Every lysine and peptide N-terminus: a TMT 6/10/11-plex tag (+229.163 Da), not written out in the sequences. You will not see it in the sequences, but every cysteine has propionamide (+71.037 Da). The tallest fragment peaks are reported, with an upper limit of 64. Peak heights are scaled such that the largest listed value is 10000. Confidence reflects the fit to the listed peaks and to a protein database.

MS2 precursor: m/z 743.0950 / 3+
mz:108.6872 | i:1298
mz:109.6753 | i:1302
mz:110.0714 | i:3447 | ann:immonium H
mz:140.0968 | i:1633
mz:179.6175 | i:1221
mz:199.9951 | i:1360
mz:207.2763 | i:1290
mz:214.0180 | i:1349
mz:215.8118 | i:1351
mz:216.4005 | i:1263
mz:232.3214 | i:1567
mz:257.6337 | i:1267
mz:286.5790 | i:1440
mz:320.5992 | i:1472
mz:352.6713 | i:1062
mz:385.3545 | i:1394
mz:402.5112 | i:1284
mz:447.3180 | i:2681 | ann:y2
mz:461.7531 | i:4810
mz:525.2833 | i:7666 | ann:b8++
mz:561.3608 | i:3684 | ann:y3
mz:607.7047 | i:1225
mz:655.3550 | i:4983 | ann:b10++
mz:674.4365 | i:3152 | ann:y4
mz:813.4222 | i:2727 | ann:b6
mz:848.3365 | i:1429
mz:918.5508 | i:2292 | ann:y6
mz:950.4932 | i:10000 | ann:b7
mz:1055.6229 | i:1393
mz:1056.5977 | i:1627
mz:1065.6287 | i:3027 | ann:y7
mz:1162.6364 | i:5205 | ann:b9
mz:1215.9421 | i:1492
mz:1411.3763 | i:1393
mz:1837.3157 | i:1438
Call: AQATPDHVLFMLLNAK
Chance of being right: 0.99
Precursor error: +1.4 ppm; Intensity explained: 57%; Bond coverage: 8 of 15; Protein match: Disco-interacting protein 2 homolog B (Dip2b, Q3UH60); Location: 997-1012; Measured neutral mass: 2226.263 Da; Stretches of unproven order: A1-D6, M11-L12, A15-K16

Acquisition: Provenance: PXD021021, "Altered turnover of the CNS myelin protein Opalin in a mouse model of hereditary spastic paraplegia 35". The sample derives from Mus musculus. Recorded for this sample: material: brain myelin; mixed conditions: wild type and FA2H knockout at 6, 13 and 17 months. The sample was digested using trypsin. The peptides were measured on LTQ Orbitrap Velos. Fragment m/z values are singly charged equivalents where a charge could be assigned, and as recorded otherwise.